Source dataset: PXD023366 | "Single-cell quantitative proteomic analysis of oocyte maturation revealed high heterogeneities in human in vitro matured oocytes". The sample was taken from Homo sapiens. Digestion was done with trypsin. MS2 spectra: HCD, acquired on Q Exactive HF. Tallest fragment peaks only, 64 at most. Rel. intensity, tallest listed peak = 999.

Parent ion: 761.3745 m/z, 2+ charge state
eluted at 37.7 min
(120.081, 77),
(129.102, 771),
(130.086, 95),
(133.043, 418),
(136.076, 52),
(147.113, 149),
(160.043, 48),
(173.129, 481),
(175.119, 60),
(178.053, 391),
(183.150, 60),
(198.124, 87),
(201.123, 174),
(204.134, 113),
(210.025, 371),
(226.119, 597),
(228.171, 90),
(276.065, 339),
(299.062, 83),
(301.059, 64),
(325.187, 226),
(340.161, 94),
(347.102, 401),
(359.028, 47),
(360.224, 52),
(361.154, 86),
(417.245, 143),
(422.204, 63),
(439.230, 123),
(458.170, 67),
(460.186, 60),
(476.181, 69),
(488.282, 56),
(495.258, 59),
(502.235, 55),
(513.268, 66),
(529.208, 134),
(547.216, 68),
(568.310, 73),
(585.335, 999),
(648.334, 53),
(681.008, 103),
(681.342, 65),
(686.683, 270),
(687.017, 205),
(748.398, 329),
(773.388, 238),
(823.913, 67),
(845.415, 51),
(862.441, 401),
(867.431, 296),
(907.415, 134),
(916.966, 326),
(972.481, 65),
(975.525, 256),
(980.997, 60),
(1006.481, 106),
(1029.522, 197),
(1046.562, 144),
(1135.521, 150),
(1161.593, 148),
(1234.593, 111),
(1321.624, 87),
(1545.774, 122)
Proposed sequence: SLC[+57.0215]DALNYPAGNVK [99%]
Matched intensity: 58%
Bonds covered: 11 of 13
Species: Homo sapiens
Stretches of unproven order: S1-L2, N12-V13
Peak identities: 147.113 (y(1)+); 360.224 (y(3)+); 417.245 (y(4)+); 488.282 (y(5)+); 585.335 (y(6)+); 748.398 (y(7)+); 862.441 (y(8)+); 975.525 (y(9)+); 1046.562 (y(10)+); 1161.593 (y(11)+); 1321.624 (y(12)+); 201.123 (b(2)+); 361.154 (b(3)+); 476.181 (b(4)+); 547.216 (b(5)+); 129.102 (y(1)-H2O+); 130.086 (y(1)-NH3+); 228.171 (y(2)-H2O+); 568.310 (y(6)-NH3+); 845.415 (y(8)-NH3+); 458.170 (b(4)-H2O+); 529.208 (b(5)-H2O+); 173.129 (a(2)+); 226.119 (internal PAG); 340.161 (internal PAGN); 347.102 (internal C[+57.0215]DA); 439.230 (internal PAGNV); 460.186 (internal LC[+57.0215]DA); 133.043 (imm. C(cam)); 136.076 (imm. Y)